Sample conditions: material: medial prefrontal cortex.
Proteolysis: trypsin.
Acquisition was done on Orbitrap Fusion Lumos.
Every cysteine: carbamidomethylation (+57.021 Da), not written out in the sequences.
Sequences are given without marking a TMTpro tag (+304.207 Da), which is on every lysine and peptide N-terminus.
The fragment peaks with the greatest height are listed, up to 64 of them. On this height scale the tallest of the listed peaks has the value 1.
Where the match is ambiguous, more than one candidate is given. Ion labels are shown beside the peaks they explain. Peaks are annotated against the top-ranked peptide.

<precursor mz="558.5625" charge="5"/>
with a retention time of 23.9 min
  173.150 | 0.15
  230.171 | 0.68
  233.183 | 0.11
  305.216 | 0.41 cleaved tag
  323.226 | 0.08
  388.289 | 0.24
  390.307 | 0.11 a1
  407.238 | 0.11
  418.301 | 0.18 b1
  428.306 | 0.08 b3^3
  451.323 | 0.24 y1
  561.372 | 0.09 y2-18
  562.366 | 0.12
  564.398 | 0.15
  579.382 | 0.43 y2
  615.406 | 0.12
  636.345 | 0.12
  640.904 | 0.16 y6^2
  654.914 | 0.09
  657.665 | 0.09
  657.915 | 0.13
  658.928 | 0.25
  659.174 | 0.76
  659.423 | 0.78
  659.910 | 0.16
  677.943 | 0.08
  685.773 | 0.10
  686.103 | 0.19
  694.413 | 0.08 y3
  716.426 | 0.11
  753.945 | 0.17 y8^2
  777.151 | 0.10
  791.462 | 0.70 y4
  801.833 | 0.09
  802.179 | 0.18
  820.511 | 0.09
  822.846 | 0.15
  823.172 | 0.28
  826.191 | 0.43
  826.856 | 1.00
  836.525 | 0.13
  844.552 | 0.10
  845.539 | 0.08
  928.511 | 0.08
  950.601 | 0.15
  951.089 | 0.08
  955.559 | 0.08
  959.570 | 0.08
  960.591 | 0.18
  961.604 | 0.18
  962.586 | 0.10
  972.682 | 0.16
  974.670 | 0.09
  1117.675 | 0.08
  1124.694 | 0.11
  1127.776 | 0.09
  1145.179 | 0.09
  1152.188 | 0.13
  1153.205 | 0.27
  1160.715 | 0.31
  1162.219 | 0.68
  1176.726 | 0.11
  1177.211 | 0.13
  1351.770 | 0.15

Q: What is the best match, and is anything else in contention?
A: {"IKKPEGKPDQK": "99%"}

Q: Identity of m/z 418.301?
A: Ion b1 is the peak at m/z 418.301: the first residue (I), charge 1+.

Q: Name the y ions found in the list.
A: y1, y2, y3, y4, y6 and y8.

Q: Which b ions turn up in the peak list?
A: b1 and b3.